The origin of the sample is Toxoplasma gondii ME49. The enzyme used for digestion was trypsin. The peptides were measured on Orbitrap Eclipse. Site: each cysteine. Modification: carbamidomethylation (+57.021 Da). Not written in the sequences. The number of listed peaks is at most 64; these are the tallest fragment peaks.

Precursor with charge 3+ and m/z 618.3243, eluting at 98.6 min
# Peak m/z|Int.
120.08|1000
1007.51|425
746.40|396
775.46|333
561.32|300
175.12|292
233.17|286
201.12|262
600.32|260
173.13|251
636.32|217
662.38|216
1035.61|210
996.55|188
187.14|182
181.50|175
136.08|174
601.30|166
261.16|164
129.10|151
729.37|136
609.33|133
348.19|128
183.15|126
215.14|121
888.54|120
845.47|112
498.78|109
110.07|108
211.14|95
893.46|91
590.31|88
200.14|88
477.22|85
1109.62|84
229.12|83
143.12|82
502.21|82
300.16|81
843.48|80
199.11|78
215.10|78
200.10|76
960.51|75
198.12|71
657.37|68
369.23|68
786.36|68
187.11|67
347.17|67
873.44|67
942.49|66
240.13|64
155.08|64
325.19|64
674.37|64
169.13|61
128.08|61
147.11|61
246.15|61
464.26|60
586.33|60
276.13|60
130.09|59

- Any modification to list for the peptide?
  Nope.

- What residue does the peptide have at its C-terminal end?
  Arginine [R].

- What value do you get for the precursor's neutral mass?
  With 1.00728 as the proton mass, (m/z − 1.00728) × 3 = 1851.951 Da.

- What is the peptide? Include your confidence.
  QAFFAAPLGGFQGPAFAR - secure

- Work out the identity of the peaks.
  {"imm(F)": 120.08, "y10": 1007.51, "y7": 746.40, "y5": 561.32, "y1": 175.12, "internal-PLGGFQ": 600.32, "b6": 636.32, "y7-NH3": 729.37, "y12^2": 609.33, "y8": 893.46, "b4-NH3": 477.22, "b2": 200.10, "b10": 960.51, "b3": 347.17, "b10-H2O": 942.49, "internal-AAP": 240.13, "internal-PLGG": 325.19, "y2": 246.15, "y4": 464.26}

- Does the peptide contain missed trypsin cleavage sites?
  There are none.

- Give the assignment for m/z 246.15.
  The ion y2 accounts for m/z 246.15: the last 2 residues (AR), charge 1+.

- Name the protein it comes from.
  Uncharacterized protein (TGME49_275990, S8GTN7), residues 865 to 882.

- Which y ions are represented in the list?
  y1, y2, y4, y5, y7, y8, y10 and y12.